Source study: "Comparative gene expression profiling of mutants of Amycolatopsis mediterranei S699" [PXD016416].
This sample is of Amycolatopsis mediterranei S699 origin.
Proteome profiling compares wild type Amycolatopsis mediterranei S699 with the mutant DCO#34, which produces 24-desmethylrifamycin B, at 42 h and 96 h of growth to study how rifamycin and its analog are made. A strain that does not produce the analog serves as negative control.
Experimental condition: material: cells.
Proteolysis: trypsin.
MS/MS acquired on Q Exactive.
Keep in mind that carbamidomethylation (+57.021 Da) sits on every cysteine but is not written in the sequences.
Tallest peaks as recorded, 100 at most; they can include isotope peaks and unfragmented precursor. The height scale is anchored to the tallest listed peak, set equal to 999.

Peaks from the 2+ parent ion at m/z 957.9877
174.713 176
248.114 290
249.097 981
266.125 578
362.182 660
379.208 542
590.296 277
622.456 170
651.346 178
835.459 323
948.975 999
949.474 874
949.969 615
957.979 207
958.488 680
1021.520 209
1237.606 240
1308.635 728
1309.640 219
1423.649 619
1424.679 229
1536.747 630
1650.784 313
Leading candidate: QHLLDATDADALAEYIR
Est. probability: 90%
PTMs: none | Theoretical neutral mass: 1913.9483 Da | Precursor error: +6.5 ppm | Share of listed intensity explained: 85% | Bond coverage: 8 of 16 | Species: Amycolatopsis mediterranei
Matched peaks:
948.975  precursor-H2O++
249.097  b2-NH3
949.474  precursor-H2O++ isotope
1308.635  y12
362.182  b3-NH3
1536.747  y14
1423.649  y13
949.969  precursor-H2O++ 2nd isotope
266.125  b2
379.208  b3
835.459  y7
248.114  b2-H2O
590.296  b5-NH3
1237.606  y11
1309.640  y12 isotope
1021.520  y9
957.979  precursor++
651.346  y5